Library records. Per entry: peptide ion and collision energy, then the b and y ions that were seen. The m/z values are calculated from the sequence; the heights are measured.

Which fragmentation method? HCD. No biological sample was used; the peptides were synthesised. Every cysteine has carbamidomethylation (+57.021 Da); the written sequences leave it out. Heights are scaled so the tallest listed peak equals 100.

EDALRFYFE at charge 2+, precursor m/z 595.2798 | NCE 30
148.060; 100 = y1
245.077; 16 = b2
295.129; 79 = y2
316.114; 11 = b3
585.299; 12 = b5
732.367; 17 = b6
761.362; 29 = y5
874.446; 19 = y6
895.431; 70 = b7
945.483; 57 = y7
1042.499; 31 = b8
1060.510; 9 = y8

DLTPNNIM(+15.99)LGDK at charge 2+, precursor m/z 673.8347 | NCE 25
147.113; 1 = y1
229.118; 30 = b2
319.161; 3 = y3
330.166; 21 = b3
432.245; 3 = y4
509.255; 100 = y9²⁺
559.779; 41 = y10²⁺
579.281; 4 = y5
692.365; 3 = y6
806.408; 3 = y7
920.451; 3 = y8
1017.503; 51 = y9
1118.551; 5 = y10

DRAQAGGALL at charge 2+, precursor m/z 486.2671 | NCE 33
132.102; 24 = y1
245.186; 17 = y2
272.135; 1 = b2
300.148; 2 = b6²⁺
328.659; 5 = b7²⁺
364.178; 2 = b8²⁺
430.266; 5 = y5
471.231; 3 = b4
542.268; 3 = b5
599.290; 3 = b6
656.311; 34 = b7
727.348; 100 = b8
840.432; 28 = b9

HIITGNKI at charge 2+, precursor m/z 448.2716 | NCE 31
132.102; 11 = y1
251.150; 100 = b2
260.197; 20 = y2
364.234; 25 = b3
431.261; 9 = y4
465.282; 9 = b4
522.303; 18 = b5
532.309; 32 = y5
636.346; 24 = b6
645.393; 35 = y6
758.477; 11 = y7

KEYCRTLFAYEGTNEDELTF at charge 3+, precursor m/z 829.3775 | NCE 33
166.086; 84 = y1
258.145; 4 = b2
267.134; 100 = y2
419.697; 2 = b6²⁺
421.208; 2 = b3
476.239; 6 = b7²⁺
549.774; 9 = b8²⁺
585.292; 18 = b9²⁺
666.824; 14 = b10²⁺
731.345; 19 = b11²⁺
737.340; 4 = b5
759.856; 10 = b12²⁺
810.380; 9 = b13²⁺
838.388; 3 = b6
867.401; 12 = b14²⁺
931.923; 9 = b15²⁺
951.472; 9 = b7
953.447; 1 = y16²⁺
989.436; 27 = b16²⁺
1053.957; 20 = b17²⁺
1098.540; 9 = b8
1110.499; 3 = b18²⁺
1169.577; 11 = b9
1332.641; 4 = b10

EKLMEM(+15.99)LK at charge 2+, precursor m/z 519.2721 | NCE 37
147.113; 49 = y1
258.145; 19 = b2
260.197; 31 = y2
371.229; 31 = b3
407.232; 37 = y3
454.751; 17 = y7²⁺
502.269; 5 = b4
536.275; 46 = y4
631.312; 3 = b5
667.315; 100 = y5
780.399; 90 = y6

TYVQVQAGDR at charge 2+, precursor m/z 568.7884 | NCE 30
175.119; 8 = y1
265.118; 100 = b2
290.146; 2 = y2
323.169; 1 = y6²⁺
347.167; 10 = y3
364.187; 19 = b3
387.199; 4 = y7²⁺
418.204; 21 = y4
436.733; 15 = y8²⁺
492.245; 9 = b4
518.265; 2 = y9²⁺
546.263; 52 = y5
591.314; 4 = b5
645.331; 69 = y6
773.390; 92 = y7
872.458; 89 = y8
1035.522; 3 = y9

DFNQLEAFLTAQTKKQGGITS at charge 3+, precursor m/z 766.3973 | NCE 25
207.098; 2 = y2
263.103; 19 = b2
377.146; 10 = b3
505.204; 17 = b4
559.812; 2 = y11²⁺
562.283; 1 = y6
610.336; 6 = y12²⁺
618.288; 12 = b5
666.878; 9 = y13²⁺
690.378; 2 = y7
740.412; 17 = y14²⁺
747.331; 2 = b6
775.930; 33 = y15²⁺
840.452; 100 = y16²⁺
896.994; 83 = y17²⁺
919.521; 2 = y9
961.023; 29 = y18²⁺
1018.045; 40 = y19²⁺
1047.579; 1 = y10
1096.571; 5 = b20²⁺
1118.616; 2 = y11

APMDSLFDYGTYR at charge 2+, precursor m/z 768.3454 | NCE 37
169.097; 30 = b2
175.119; 24 = y1
300.138; 3 = b3
338.182; 7 = y2
415.165; 7 = b4
439.230; 4 = y3
496.251; 12 = y4
502.197; 3 = b5
615.281; 3 = b6
659.315; 100 = y5
732.827; 3 = y12²⁺
774.342; 24 = y6
921.410; 49 = y7
1034.494; 23 = y8
1121.526; 46 = y9
1236.553; 47 = y10
1367.594; 35 = y11
1464.646; 2 = y12

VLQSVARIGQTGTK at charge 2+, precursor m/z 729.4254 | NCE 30
147.113; 25 = y1
213.160; 22 = b2
248.160; 17 = y2
305.182; 21 = y3
341.218; 18 = b3
406.230; 21 = y4
428.250; 6 = b4
559.320; 12 = y11²⁺
591.310; 17 = y6
623.349; 100 = y12²⁺
679.891; 65 = y13²⁺
704.394; 20 = y7
754.457; 20 = b7
860.495; 13 = y8
867.541; 14 = b8
924.562; 4 = b9
931.532; 37 = y9
1030.600; 13 = y10
1052.621; 17 = b10
1117.632; 55 = y11
1153.669; 15 = b11
1210.690; 19 = b12
1245.691; 37 = y12
1311.738; 17 = b13